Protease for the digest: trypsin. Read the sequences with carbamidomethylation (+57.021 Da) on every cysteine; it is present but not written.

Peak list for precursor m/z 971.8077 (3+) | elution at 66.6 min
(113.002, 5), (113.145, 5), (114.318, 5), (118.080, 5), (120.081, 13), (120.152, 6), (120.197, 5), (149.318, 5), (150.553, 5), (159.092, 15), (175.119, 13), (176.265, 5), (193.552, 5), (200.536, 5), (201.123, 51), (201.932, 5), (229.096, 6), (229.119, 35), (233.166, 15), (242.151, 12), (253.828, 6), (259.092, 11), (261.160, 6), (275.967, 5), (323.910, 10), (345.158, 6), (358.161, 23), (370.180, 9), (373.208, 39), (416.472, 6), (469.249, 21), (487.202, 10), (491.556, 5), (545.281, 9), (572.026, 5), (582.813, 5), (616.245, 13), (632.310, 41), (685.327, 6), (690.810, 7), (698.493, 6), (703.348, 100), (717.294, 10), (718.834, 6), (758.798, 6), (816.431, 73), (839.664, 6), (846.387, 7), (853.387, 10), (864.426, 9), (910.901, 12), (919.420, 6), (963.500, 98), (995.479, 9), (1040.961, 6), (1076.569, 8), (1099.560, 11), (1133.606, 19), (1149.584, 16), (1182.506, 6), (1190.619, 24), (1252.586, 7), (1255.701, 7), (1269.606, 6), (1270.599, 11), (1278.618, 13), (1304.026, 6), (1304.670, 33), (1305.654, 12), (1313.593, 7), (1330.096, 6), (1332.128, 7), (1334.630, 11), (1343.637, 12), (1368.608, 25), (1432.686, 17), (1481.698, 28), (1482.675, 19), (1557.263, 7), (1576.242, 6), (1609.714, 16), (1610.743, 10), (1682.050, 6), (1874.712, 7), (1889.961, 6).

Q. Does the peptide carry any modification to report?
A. No, nothing to report.

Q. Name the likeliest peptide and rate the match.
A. {"DLEEETGLHTGWIQNGGLFIASNQQR": "confident, 99%"}

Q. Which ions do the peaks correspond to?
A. [(120.081, "F immonium"), (159.092, "W immonium"), (175.119, "y1"), (201.123, "a2"), (229.119, "b2"), (233.166, "LF-CO internal"), (242.151, "IQ internal"), (259.092, "EE internal"), (261.160, "LF internal"), (345.158, "TGW internal"), (358.161, "b3"), (487.202, "b4"), (545.281, "y4"), (616.245, "b5"), (632.310, "y5"), (703.348, "y6"), (717.294, "b6"), (816.431, "y7"), (853.387, "b15-H2O 2+"), (910.901, "b17-NH3 2+"), (919.420, "b17 2+"), (963.500, "y8"), (1133.606, "y10"), (1149.584, "y21 2+"), (1190.619, "y11"), (1304.670, "y12"), (1334.630, "y24-NH3 2+"), (1368.608, "b12"), (1481.698, "b13"), (1889.961, "y17")]

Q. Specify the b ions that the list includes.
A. b2, b3, b4, b5, b6, b12, b13 and b17.

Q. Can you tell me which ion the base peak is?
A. mz=703.348; ion=y6; description=the last 6 residues (ASNQQR), charge 1+

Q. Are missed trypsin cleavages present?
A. The peptide contains none.